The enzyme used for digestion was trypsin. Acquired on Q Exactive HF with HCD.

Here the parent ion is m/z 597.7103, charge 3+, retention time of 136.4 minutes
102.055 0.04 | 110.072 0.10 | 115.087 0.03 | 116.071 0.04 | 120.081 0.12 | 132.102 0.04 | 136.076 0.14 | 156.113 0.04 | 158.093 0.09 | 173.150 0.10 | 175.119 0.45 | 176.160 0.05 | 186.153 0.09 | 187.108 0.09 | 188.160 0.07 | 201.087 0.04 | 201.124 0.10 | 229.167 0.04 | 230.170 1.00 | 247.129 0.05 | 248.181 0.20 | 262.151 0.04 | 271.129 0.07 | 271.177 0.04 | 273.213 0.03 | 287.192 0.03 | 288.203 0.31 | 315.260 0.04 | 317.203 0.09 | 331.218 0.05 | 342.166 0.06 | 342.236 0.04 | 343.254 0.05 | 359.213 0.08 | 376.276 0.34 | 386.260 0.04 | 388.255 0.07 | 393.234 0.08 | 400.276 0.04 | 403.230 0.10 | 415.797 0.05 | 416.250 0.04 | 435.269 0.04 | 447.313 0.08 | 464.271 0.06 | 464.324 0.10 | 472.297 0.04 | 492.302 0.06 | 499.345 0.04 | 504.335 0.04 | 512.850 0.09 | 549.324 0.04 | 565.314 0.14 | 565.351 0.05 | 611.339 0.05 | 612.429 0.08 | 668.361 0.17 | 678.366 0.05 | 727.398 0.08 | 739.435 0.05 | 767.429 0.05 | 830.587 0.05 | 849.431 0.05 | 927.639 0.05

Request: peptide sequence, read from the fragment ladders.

With m/z 597.7103 and charge 3+, the precursor has a neutral mass of 1790.109 Da.

y ions, from the C-terminus, starting at water plus a proton (19.018):
y1 376.276: +357.258 = K(+229.16)
y3 830.587: +454.311 = a gap that could be K(+229.16) + P
y4 927.639: +97.052 = P
Beyond the last y ion, up to the whole peptide (MH+): 863.48 = an unassigned stretch

b series | from N-terminus | start H+ (1.007):
b1 317.203: +316.196 = S with the terminal +229.16
b2 464.271: +147.068 = F
b3 611.339: +147.068 = F
b4 668.361: +57.022 = G
b5 767.429: +99.068 = V

Joining the ladders at b 767.429 and y 927.639: 97.06 = P

The steps fix (+229.16)-SFFGVPP[gap 454.311]K(+229.16), where a mass stands for residues that they leave open.

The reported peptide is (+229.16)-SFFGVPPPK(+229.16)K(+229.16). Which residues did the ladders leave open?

PK(+229.16) accounts for the 454.311 gap (calc. 454.311).
Peptide mass: 1790.106 Da (calculated).

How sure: 0.99
Ion assignments: 230.170: cleaved tag | 376.276: y1 | 668.361: b4 | 120.081: immonium F | 464.324: y4 2+ | 512.850: y5 2+ | 317.203: b1 | 464.271: b2 | 415.797: y3 2+ | 830.587: y3 | 767.429: b5 | 739.435: a5 | 927.639: y4 | 611.339: b3 | 504.335: y5-NH3 2+